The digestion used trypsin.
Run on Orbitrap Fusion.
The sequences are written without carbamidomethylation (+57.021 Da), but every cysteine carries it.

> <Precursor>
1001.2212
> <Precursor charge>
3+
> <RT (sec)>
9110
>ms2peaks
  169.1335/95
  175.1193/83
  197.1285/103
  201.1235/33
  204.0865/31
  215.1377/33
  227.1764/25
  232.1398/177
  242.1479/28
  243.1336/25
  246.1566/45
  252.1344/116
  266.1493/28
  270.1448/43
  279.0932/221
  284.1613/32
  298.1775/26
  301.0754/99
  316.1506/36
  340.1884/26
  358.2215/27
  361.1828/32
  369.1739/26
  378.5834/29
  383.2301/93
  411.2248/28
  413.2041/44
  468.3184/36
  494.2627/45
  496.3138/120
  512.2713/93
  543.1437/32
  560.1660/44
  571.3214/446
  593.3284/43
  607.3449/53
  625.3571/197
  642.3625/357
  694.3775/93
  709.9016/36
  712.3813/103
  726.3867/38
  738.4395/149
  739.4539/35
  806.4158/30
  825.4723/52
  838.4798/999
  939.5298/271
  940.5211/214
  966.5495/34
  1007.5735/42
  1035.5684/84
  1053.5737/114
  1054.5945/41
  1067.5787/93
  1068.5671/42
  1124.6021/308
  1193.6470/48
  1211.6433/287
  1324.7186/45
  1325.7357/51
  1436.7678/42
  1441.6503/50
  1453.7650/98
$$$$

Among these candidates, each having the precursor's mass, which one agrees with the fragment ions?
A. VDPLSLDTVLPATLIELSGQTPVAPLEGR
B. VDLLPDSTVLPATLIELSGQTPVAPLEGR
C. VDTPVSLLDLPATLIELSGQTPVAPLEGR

Option: C; peptide: VDTPVSLLDLPATLIELSGQTPVAPLEGR. How many b and y ions match? 15 for A, 13 for B and 18 for C.

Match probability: 0.95
Matched peaks: internal-PV-28 at 169.1335 | y1 at 175.1193 | internal-PV at 197.1285 | internal-SL at 201.1235 | internal-TL at 215.1377 | internal-LL at 227.1764 | y2 at 232.1398 | internal-IE at 243.1336 | internal-PAT-18 at 252.1344 | internal-PVS-18 at 266.1493 | internal-PAT at 270.1448 | internal-PVS at 284.1613 | internal-TPV at 298.1775 | b3 at 316.1506 | internal-PLE at 340.1884 | y3 at 361.1828 | internal-LPAT at 383.2301 | y8-17^2+ at 411.2248 | b4 at 413.2041 | b5-18 at 494.2627 | internal-PATLI at 496.3138 | b5 at 512.2713 | y5 at 571.3214 | internal-PVAPLE at 607.3449 | internal-PVSLLD at 625.3571 | y6 at 642.3625 | b7-18 at 694.3775 | b7 at 712.3813 | b8 at 825.4723 | y8 at 838.4798 | y9 at 939.5298 | b10-18 at 1035.5684 | b10 at 1053.5737 | y10 at 1067.5787 | y11 at 1124.6021 | y12-18 at 1193.6470 | y12 at 1211.6433 | y13 at 1324.7186 | y14 at 1453.7650